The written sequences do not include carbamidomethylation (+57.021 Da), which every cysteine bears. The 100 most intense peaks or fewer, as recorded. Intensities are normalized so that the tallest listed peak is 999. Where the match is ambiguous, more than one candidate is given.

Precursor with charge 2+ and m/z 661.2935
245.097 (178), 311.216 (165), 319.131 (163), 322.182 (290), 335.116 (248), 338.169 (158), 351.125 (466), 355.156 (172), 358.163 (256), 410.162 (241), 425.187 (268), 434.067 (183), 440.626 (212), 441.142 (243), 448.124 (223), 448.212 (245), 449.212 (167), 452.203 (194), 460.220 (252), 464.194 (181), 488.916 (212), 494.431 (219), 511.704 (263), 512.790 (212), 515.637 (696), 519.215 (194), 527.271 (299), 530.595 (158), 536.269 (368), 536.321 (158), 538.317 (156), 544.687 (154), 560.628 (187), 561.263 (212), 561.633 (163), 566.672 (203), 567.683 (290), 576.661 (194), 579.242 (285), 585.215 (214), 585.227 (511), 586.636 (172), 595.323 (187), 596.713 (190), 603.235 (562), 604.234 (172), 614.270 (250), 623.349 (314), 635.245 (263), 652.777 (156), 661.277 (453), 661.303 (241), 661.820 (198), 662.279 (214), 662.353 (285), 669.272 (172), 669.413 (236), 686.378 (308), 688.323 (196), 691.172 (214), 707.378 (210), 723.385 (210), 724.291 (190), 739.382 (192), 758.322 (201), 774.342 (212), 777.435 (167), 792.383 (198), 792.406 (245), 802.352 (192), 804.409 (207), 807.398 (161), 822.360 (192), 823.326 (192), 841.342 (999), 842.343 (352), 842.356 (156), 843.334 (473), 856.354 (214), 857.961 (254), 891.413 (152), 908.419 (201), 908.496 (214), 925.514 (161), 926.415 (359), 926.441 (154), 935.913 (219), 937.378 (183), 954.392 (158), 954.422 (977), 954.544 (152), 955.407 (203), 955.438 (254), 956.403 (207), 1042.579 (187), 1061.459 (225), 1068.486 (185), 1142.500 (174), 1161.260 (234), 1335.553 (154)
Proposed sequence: not identified

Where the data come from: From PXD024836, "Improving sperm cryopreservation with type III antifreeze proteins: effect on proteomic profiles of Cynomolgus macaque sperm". Experimental condition: organism: Macaca fascicularis; material: sperm. Proteins were subjected to digestion with trypsin. Recorded on timsTOF Pro.